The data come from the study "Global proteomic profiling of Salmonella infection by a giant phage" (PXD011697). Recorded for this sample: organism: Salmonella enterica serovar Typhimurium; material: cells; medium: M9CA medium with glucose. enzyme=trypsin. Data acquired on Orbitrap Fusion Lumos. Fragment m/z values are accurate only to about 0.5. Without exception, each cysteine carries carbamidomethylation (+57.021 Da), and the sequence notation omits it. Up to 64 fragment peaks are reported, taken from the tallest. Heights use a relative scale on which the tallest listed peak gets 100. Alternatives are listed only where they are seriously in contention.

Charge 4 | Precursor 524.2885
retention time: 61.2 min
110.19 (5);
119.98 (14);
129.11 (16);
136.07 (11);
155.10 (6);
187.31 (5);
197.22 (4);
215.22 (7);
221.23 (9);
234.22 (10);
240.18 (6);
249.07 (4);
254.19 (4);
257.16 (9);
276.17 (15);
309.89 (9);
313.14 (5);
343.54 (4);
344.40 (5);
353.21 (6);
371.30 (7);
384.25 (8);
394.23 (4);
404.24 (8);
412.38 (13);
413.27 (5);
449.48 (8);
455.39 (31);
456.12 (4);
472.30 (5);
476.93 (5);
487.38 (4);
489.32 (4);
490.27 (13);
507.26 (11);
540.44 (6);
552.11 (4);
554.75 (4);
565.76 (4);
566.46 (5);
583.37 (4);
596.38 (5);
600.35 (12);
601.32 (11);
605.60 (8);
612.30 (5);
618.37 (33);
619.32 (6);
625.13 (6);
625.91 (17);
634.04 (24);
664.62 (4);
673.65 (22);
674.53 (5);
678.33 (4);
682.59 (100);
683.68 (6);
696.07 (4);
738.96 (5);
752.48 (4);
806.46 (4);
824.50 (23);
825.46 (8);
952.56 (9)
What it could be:
* LTFQQLPGTGVKPDQLHSK (near certain, 99%)
Elemental formula: C94H152N26O28 | Theoretical neutral mass: 2093.1269 Da | Bond coverage: 12 of 18 | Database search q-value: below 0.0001 | Precursor neutral mass: 2093.125 Da | Order taken from the database: L1-T2, F3-Q4, G10-V11, P13-D14, Q15-L16, S18-K19
What each peak is: {"y2": 234.22, "y3": 371.30, "y5": 612.30, "y7": 824.50, "y8": 952.56, "y10++": 554.75, "y11++": 605.60, "y12++": 634.04, "y13++": 682.59, "y13+++": 455.39, "y14++": 738.96, "b2": 215.22, "b4": 490.27, "b5": 618.37, "b5++": 309.89, "y1-H2O": 129.11, "y3-H2O": 353.21, "y13-H2O++": 673.65, "b2-H2O": 197.22, "b4-H2O": 472.30, "b5-H2O": 600.35, "imm H": 110.19, "imm F": 119.98, "b5 iso1": 619.32, "y7 iso1": 825.46}